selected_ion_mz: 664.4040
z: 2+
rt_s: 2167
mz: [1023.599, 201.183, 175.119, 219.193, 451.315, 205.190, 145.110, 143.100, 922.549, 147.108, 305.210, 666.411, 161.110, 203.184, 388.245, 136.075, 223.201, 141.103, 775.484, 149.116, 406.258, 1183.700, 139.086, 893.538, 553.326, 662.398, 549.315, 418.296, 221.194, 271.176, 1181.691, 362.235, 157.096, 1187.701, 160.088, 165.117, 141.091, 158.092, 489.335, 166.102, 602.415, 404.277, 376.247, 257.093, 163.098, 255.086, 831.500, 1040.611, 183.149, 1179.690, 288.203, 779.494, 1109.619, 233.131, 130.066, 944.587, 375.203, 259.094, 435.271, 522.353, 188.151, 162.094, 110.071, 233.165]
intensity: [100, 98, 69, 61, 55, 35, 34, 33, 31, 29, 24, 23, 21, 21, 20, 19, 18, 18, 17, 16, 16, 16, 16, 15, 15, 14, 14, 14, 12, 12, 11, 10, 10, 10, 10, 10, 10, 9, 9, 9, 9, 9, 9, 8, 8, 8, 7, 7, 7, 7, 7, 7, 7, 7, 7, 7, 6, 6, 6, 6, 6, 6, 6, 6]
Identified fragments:
175.119 y1
922.549 y7
305.210 cleaved tag
666.411 b3
388.245 y6^2
775.484 y6
406.258 b1
893.538 b5
553.326 b2
662.398 y5
549.315 y4
271.176 y2-NH3
158.092 y1-NH3
1040.611 b6
288.203 y2
779.494 b4
375.203 int(INF)
435.271 y3
Suggested sequence: (+304.21)-TFLINFIR
Probability correct: 0.99
Calculated mass: 1326.7967 Da
Explained intensity: 27%
Backbone bonds with an ion: 7 of 7
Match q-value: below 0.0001

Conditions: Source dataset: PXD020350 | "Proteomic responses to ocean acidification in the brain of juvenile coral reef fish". The sample originates from Acanthochromis polyacanthus. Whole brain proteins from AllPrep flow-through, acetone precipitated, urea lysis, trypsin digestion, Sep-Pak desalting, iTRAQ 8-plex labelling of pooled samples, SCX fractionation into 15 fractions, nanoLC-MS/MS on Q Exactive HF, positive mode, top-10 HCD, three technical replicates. Sample details: material: whole brain; time: juvenile, 5 weeks old; extract: protein, tryptic peptides, SCX fractionated; mixed channels: control and elevated CO2 (short-term, long-term, inter-generational) for sensitive and tolerant parental phenotypes. Cleavage enzyme: trypsin. The peptides were measured on Q Exactive HF.